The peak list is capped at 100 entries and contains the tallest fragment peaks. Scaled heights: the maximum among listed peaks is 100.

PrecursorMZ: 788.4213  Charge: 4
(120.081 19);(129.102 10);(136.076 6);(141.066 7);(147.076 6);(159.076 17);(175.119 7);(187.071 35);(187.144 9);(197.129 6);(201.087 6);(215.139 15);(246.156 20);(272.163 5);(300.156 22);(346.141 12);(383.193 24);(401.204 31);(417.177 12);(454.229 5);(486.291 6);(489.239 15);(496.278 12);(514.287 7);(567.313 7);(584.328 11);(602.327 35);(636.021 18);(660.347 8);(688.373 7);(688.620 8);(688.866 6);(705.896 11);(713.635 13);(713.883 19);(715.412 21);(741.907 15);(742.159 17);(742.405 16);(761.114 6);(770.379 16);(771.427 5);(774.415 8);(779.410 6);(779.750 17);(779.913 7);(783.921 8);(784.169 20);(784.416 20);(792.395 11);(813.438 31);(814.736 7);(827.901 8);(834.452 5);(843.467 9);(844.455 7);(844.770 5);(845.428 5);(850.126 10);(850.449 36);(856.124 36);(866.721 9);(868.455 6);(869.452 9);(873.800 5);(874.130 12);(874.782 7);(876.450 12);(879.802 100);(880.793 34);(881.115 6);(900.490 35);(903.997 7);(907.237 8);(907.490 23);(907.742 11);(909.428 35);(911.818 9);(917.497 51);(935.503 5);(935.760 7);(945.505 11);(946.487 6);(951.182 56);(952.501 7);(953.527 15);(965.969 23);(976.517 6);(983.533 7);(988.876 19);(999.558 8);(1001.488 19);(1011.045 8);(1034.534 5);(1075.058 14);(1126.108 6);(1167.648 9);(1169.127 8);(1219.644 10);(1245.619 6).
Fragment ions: y1 +R = 175.119, y2 +A = 246.156, y4 +NE = 489.239, y5 +L = 602.327, y6 +L = 715.412, y7 +Q = 843.467, y8 +G = 900.490, y9 +V = 999.558, y11 +PA = 1167.648, y11(2+) = 584.328, y16(2+) = 903.997, y17(2+) +V = 953.527, y17(3+) = 636.021, y18(2+) +D = 1011.045, y21(2+) +GMK = 1169.127, y21(3+) = 779.750, y22(2+) +T = 1219.644, y22(3+) = 813.438, y23(3+) +Q = 856.124, y24(3+) +A = 879.802, y25(3+) +L = 917.497, y26(3+) +T = 951.182, y26(4+) = 713.635, y27(3+) +L = 988.876, y27(4+) = 741.907, b2 +GE = 187.071, b3 +L = 300.156, b4 +T = 401.204, b5 +L = 514.287, b12 = 1245.619, b24(3+) = 850.449, b4-18 = 383.193, b5-18 = 496.278, b6-18 = 567.313, a2 = 159.076, a3 = 272.163, a5 = 486.291, prec-18(4+) = 783.921, prec-17(4+) = 784.169, LT-28 internal = 187.144, VP internal = 197.129, EA internal = 201.087, LT internal = 215.139, y26(4+) M+1 = 713.883, y27(4+) M+1 = 742.159, y27(4+) M+2 = 742.405, prec-17(4+) M+1 = 784.416
Proposed sequence: GELTLAQTGMKDVPREEKPAVGQLLNEAR (99%)
Modified residues: none
Molecular formula: C134H228N40O45S
Precursor mass error: +1.8 ppm
Share of listed intensity explained: 64%
Backbone bonds with an ion: 19 of 28
From protein: Phenylalanine--tRNA ligase alpha subunit (pheS, B2UP39)
Position in protein: 37-65
Measured neutral mass: 3149.656 Da
Order not shown by the fragments: G1-E2, G9-K11, P14-K18, P19-A20, N26-E27

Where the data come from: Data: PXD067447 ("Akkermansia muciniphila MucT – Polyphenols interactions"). Organism of origin: Akkermansia muciniphila ATCC BAA-835. Recorded for this sample: strain: MucT (ATCC BAA-835); material: cells; medium: basal medium; treatment: vehicle control; time: 12 h. Enzyme used for proteolysis: trypsin. For these measurements the instrument was Orbitrap Exploris 480 and fragmentation was done by HCD.